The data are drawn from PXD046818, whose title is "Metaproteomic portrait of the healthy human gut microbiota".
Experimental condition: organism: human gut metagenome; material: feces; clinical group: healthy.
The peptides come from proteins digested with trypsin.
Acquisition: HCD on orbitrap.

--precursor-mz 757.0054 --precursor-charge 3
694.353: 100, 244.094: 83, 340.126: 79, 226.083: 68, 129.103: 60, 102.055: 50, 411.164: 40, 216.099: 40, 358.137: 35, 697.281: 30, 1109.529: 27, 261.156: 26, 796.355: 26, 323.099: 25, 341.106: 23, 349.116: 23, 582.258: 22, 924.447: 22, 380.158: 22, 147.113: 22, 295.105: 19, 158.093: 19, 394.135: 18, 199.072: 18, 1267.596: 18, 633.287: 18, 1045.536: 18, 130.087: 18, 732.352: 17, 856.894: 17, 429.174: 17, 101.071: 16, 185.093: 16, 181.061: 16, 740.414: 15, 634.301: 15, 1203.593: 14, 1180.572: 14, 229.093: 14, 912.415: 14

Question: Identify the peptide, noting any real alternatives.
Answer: ENNAQTTNESAGQKVDSSM[+15.9949]NK [99%]

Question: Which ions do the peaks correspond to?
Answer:
mz,ion
147.113,y1
261.156,y2
582.258,y5
697.281,y6
796.355,y7
924.447,y8
1109.529,y10
1180.572,y11
1267.596,y12
634.301,y12++
856.894,y16++
244.094,b2
358.137,b3
429.174,b4
129.103,y1-H2O
130.087,y1-NH3
633.287,y6-CH4SO
732.352,y7-CH4SO
1045.536,y10-CH4SO
1203.593,y12-CH4SO
912.415,y17-NH3++
226.083,b2-H2O
340.126,b3-H2O
341.106,b3-NH3
411.164,b4-H2O
102.055,a1
216.099,a2
229.093,int. NN
349.116,int. SM[+15.9949]N
101.071,Imm-Q

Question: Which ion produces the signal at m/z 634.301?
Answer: The ion y12++ accounts for m/z 634.301: the last 12 residues (SAGQKVDSSMNK), charge 2+.